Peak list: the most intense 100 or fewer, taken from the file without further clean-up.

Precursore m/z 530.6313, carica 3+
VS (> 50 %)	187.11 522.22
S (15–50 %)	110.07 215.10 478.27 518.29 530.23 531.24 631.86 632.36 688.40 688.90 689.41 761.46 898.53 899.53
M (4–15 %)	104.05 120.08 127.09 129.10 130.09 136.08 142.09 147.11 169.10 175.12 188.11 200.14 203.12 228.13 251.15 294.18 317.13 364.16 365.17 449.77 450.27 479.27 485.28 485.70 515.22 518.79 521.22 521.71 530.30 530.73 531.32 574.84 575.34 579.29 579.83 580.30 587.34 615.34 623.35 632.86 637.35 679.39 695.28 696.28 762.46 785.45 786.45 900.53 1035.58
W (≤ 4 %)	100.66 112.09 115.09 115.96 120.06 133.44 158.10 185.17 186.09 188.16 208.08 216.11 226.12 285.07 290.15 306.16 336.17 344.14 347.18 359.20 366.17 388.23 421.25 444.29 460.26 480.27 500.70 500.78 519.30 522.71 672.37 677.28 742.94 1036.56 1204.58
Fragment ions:
147.11,y(1)
294.18,y(2)
478.27,y(4)
761.46,y(7)
898.53,y(8)
449.77,y(8) 2+
1035.58,y(9)
518.29,y(9) 2+
574.84,y(10) 2+
631.86,y(11) 2+
688.40,y(12) 2+
215.10,b(2)
129.10,y(1)-H2O
130.09,y(1)-NH3
460.26,y(4)-H2O
623.35,y(11)-NH3 2+
679.39,y(12)-H2O 2+
187.11,a(2)
200.14,internal IN-CO
228.13,internal IN
251.15,internal IH
110.07,immonium H
120.08,immonium F
188.11,a(2) 13C
216.11,b(2) 13C
479.27,y(4) 13C
480.27,y(4) 13C2
518.79,y(9) 2+ 13C
519.30,y(9) 2+ 13C2
632.36,y(11) 2+ 13C
632.86,y(11) 2+ 13C2
688.90,y(12) 2+ 13C
689.41,y(12) 2+ 13C2
762.46,y(7) 13C
899.53,y(8) 13C
900.53,y(8) 13C2
Best match: DVINIHHGLLPSFK
Assignment confidence: very high
PTMs: none; Elemental formula: C74H116N20O19; Calculated monoisotopic mass: 1588.8726 Da; Backbone bonds with an ion: 9 of 13

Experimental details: Sample source (organism): Arabidopsis thaliana. Sample details: material: seedlings; time: 1 week old; genotype: wild type; treatment: GFP-Trap pull-down; extract: GFP-Trap immunoprecipitate, on-bead digest. The proteins were cleaved with trypsin. The mass spectrometer used was Orbitrap Eclipse, with HCD as the fragmentation method.